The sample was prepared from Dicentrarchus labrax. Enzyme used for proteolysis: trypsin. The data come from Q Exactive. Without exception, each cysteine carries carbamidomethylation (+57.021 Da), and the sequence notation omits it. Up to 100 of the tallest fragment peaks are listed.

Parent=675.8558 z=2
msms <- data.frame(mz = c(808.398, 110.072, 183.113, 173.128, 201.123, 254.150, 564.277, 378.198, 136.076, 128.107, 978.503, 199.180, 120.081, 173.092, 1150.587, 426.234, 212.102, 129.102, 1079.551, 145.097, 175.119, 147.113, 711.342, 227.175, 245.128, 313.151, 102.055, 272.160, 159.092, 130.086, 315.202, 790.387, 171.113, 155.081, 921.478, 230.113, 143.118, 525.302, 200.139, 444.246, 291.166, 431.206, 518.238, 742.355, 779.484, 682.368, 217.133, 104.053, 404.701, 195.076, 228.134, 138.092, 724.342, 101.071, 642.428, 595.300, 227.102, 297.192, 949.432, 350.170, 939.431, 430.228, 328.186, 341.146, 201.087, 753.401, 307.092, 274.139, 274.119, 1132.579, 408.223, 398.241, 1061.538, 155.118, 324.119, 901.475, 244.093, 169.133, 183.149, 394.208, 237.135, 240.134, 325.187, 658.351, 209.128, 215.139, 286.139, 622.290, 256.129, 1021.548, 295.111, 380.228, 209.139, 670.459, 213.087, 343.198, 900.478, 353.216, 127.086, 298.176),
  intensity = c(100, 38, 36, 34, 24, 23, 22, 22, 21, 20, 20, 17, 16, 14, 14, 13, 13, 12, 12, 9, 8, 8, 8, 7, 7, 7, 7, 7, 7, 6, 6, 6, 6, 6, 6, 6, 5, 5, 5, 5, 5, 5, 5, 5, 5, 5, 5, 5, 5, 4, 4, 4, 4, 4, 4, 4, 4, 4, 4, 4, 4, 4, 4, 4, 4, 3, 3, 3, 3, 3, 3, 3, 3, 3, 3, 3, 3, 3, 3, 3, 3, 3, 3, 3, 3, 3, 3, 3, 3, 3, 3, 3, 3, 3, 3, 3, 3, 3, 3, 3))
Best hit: VTATGLPFWSGSK 99%
Matched intensity: 61%; Precursor neutral mass: 1349.697 Da; Residues the ladder does not order: V1-T2, G11-S12
Assigned peaks:
120.081  immonium F
129.102  y1-H2O
130.086  y1-NH3
143.118  internal GL-CO
145.097  internal TA-CO
147.113  y1
155.081  internal TA-H2O
159.092  immonium W
171.113  internal GL
173.092  internal TA
173.128  a2
183.113  b2-H2O
201.123  b2
212.102  internal ATG-H2O
217.133  internal PF-CO
230.113  internal ATG
245.128  internal PF
254.150  b3-H2O
272.160  b3
274.119  internal WS
274.139  y3-NH3
291.166  y3
343.198  internal ATGL
378.198  y4
404.701  y7++
430.228  b5
431.206  internal PFW
518.238  internal PFWS
525.302  b6-H2O
564.277  y5
711.342  y6
790.387  y7-H2O
808.398  y7
921.478  y8
978.503  y9
1061.538  y10-H2O
1079.551  y10
1132.579  y11-H2O
1150.587  y11